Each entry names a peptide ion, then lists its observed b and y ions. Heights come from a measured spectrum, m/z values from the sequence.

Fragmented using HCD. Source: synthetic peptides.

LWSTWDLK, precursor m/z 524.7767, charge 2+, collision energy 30
147.1128  4.2 <y1>
260.1969  17.4 <y2>
300.1707  21.4 <b2>
375.2238  6.7 <y3>
387.2027  1.6 <b3>
468.2347  1.1 <y7 2+>
488.2504  0.3 <b4>
561.3031  6.6 <y4>
662.3508  8.9 <y5>
749.3828  100.0 <y6>
789.3566  1.1 <b6>
935.4622  23.1 <y7>

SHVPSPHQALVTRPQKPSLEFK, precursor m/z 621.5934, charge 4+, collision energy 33
147.1128  14.3 <y1>
225.0982  100.0 <b2>
294.1812  27.0 <y2>
324.1666  55.2 <b3>
371.6852  8.1 <b7 2+>
421.2194  1.7 <b4>
423.2238  1.7 <y3>
435.7145  6.3 <b8 2+>
471.2330  5.9 <b9 2+>
508.2514  5.1 <b5>
536.3079  1.5 <y4>
605.3042  3.1 <b6>
627.0231  13.9 <y16 3+>
659.3740  28.2 <y17 3+>
665.8775  4.2 <y11 2+>
688.3847  5.1 <y18 3+>
715.4117  16.4 <y12 2+>
720.3926  4.9 <y6>
720.7357  43.8 <y19 3+>
742.3631  4.0 <b7>
753.7585  21.4 <y20 3+>
771.9537  10.5 <y13 2+>
799.4448  1.6 <y21 3+>
807.4723  26.2 <y14 2+>
871.5016  21.2 <y15 2+>
940.0311  5.3 <y16 2+>
988.5574  5.8 <y17 2+>
1032.0735  3.6 <y18 2+>
1073.5990  1.9 <y9>

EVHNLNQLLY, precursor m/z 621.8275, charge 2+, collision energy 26
182.0812  31.5 <y1>
229.1183  0.8 <b2>
295.1652  56.8 <y2>
354.1772  1.8 <b6 2+>
366.1772  2.2 <b3>
408.2493  2.8 <y3>
418.2065  56.8 <b7 2+>
474.7485  56.5 <b8 2+>
480.2201  3.0 <b4>
531.2905  12.0 <b9 2+>
536.3079  0.7 <y4>
593.3042  8.0 <b5>
707.3471  9.0 <b6>
835.4057  68.2 <b7>
948.4897  100.0 <b8>
1061.5739  18.2 <b9>

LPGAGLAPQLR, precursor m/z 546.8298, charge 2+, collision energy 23
175.1190  1.6 <y1>
211.1441  7.0 <b2>
268.1656  3.2 <b3>
288.2030  0.5 <y2>
339.2027  9.9 <b4>
396.2242  5.1 <b5>
441.7614  0.6 <y9 2+>
490.2878  100.0 <y10 2+>
509.3082  7.9 <b6>
513.3143  17.8 <y4>
580.3453  8.8 <b7>
584.3515  18.3 <y5>
697.4355  3.9 <y6>
754.4570  19.8 <y7>
805.4567  0.5 <b9>
825.4941  4.0 <y8>
882.5156  22.5 <y9>
918.5407  1.1 <b10>
979.5684  2.6 <y10>

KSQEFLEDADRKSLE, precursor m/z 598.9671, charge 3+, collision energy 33
148.0604  81.5 <y1>
216.1343  18.8 <b2>
237.1214  2.0 <b4 2+>
261.1445  25.6 <y2>
310.6556  2.4 <b5 2+>
316.6899  40.8 <y5 2+>
344.1928  11.3 <b3>
348.1765  2.6 <y3>
367.1976  2.3 <b6 2+>
374.2034  3.8 <y6 2+>
409.7220  79.1 <y7 2+>
431.7189  1.8 <b7 2+>
467.2354  35.6 <y8 2+>
473.2354  36.5 <b4>
476.2715  6.5 <y4>
489.2324  1.5 <b8 2+>
531.7567  36.4 <y9 2+>
588.2988  32.3 <y10 2+>
620.3038  66.8 <b5>
632.3726  28.2 <y5>
660.3149  10.1 <b11 2+>
661.8329  35.8 <y11 2+>
724.3624  18.8 <b12 2+>
726.3542  34.6 <y12 2+>
733.3879  35.3 <b6>
747.3995  25.4 <y6>
767.8784  18.7 <b13 2+>
790.3835  24.2 <y13 2+>
818.4366  38.9 <y7>
824.4205  15.9 <b14 2+>
833.8996  100.0 <y14 2+>
862.4305  9.0 <b7>
933.4636  64.4 <y8>
977.4575  18.2 <b8>
1062.5062  52.3 <y9>
1163.5215  4.0 <b10>
1175.5902  28.3 <y10>
1319.6227  4.1 <b11>
1322.6587  19.5 <y11>
1451.7013  7.2 <y12>

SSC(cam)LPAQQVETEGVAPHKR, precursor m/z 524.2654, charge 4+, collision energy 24
147.4291  0.6 <y3 3+>
175.0713  7.2 <b2>
175.1190  3.0 <y1>
220.6400  0.4 <y3 2+>
269.1664  2.7 <y4 2+>
303.2139  0.6 <y2>
304.6850  3.3 <y5 2+>
332.1858  1.2 <y9 3+>
335.1020  19.3 <b3>
354.2192  0.9 <y6 2+>
375.2000  0.5 <y10 3+>
382.7299  8.8 <y7 2+>
408.2228  5.2 <y11 3+>
440.2728  0.6 <y3>
447.2512  7.1 <y8 2+>
448.1860  30.7 <b4>
450.9090  4.3 <y12 3+>
493.5952  2.5 <y13 3+>
497.7751  33.2 <y9 2+>
517.2742  0.9 <y14 3+>
537.3256  10.5 <y4>
545.2388  14.6 <b5>
549.6251  58.2 <y15 3+>
562.2964  100.0 <y10 2+>
587.3198  8.1 <y16 3+>
608.3627  8.4 <y5>
611.8306  82.2 <y11 2+>
616.2759  15.1 <b6>
640.6634  1.5 <y17 3+>
675.8599  49.5 <y12 2+>
707.4311  1.6 <y6>
739.8892  8.5 <y13 2+>
744.3345  7.3 <b7>
764.4526  5.1 <y7>
775.4077  3.4 <y14 2+>
823.9341  12.0 <y15 2+>
872.3931  13.4 <b8>
893.4952  1.8 <y8>
971.4615  0.6 <b9>
994.5428  1.6 <y9>
1123.5854  0.8 <y10>

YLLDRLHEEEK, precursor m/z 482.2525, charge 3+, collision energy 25
147.1128  1.8 <y1>
276.1554  3.3 <y2>
277.1547  9.9 <b2>
331.1870  0.1 <b5 2+>
336.1534  0.6 <y5 2+>
387.7291  0.1 <b6 2+>
390.2387  0.3 <b3>
392.6954  0.1 <y6 2+>
405.1980  0.9 <y3>
456.2585  1.2 <b7 2+>
470.7460  3.7 <y7 2+>
505.2657  0.3 <b4>
520.7798  0.9 <b8 2+>
528.2595  8.4 <y8 2+>
534.2406  1.9 <y4>
584.8015  100.0 <y9 2+>
585.3011  60.2 <b9 2+>
641.3435  29.2 <y10 2+>
649.8224  3.0 <b10 2+>
661.3668  0.3 <b5>
671.2995  0.6 <y5>
774.4509  0.4 <b6>
784.3835  0.2 <y6>
911.5098  0.1 <b7>
1055.5116  0.1 <y8>

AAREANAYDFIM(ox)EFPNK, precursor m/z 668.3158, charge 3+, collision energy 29
143.0815  1.0 <b2>
147.1128  9.6 <y1>
261.1557  15.7 <y2>
299.1826  2.6 <b3>
307.1562  3.8 <b6 2+>
342.6748  9.9 <b7 2+>
358.2085  88.9 <y3>
391.1811  7.4 <y6 2+>
424.2065  2.5 <b8 2+>
428.2252  3.1 <b4>
447.7231  14.1 <y7 2+>
481.7200  27.7 <b9 2+>
499.2623  6.1 <b5>
505.2769  32.3 <y4>
521.2573  7.6 <y8 2+>
555.2542  10.5 <b10 2+>
611.7962  5.4 <b11 2+>
613.3052  27.4 <b6>
634.3195  24.8 <y5>
684.3423  85.9 <b7>
749.8352  3.2 <b13 2+>
781.3549  77.8 <y6>
847.4057  23.7 <b8>
894.4390  32.1 <y7>
962.4326  100.0 <b9>
1041.5073  16.2 <y8>
1109.5011  56.4 <b10>
1156.5343  26.8 <y9>
1222.5851  16.7 <b11>
1319.5977  3.6 <y10>
1369.6205  1.7 <b12>
1498.6631  2.1 <b13>
1645.7316  1.1 <b14>

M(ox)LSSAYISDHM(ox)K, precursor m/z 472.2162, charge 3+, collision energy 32
147.1128  4.2 <y1>
216.1072  5.2 <y3 2+>
261.1267  19.2 <b2>
273.6207  1.9 <y4 2+>
294.1482  20.9 <y2>
317.1367  15.3 <y5 2+>
348.1588  7.3 <b3>
373.6787  9.5 <y6 2+>
431.2071  30.0 <y3>
435.1908  1.3 <b4>
455.2104  12.0 <y7 2+>
490.7289  7.7 <y8 2+>
506.2279  8.5 <b5>
534.2449  7.2 <y9 2+>
546.2341  15.1 <y4>
577.7610  10.3 <y10 2+>
633.2661  100.0 <y5>
669.2913  5.3 <b6>
746.3502  32.7 <y6>
909.4135  10.3 <y7>
980.4506  3.5 <y8>
1067.4827  1.5 <y9>
1154.5146  0.6 <y10>

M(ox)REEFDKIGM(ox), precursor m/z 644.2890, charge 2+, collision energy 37
166.0532  58.2 <y1>
223.0747  92.5 <y2>
304.1438  3.4 <b2>
336.1588  11.3 <y3>
412.6658  1.0 <b6 2+>
433.1864  4.4 <b3>
464.2537  7.0 <y4>
476.7133  4.0 <b7 2+>
533.2553  17.4 <b8 2+>
561.7661  8.3 <b9 2+>
562.2290  33.0 <b4>
570.7713  6.8 <y9 2+>
579.2807  3.9 <y5>
709.2974  32.7 <b5>
726.3491  7.6 <y6>
824.3243  100.0 <b6>
855.3917  2.4 <y7>
952.4193  33.6 <b7>
1065.5034  4.5 <b8>
1140.5354  1.2 <y9>

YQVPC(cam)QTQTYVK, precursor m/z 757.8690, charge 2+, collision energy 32
147.1128  3.1 <y1>
246.1812  2.4 <y2>
292.1292  100.0 <b2>
391.1976  9.4 <b3>
409.2445  1.6 <y3>
510.2922  3.6 <y4>
514.2475  1.3 <y8 2+>
562.7739  22.7 <y9 2+>
612.3081  3.8 <y10 2+>
638.3508  2.7 <y5>
739.3985  4.9 <y6>
867.4570  4.7 <y7>
877.3873  0.2 <b7>
1027.4877  5.6 <y8>
1124.5405  53.8 <y9>
1223.6089  8.5 <y10>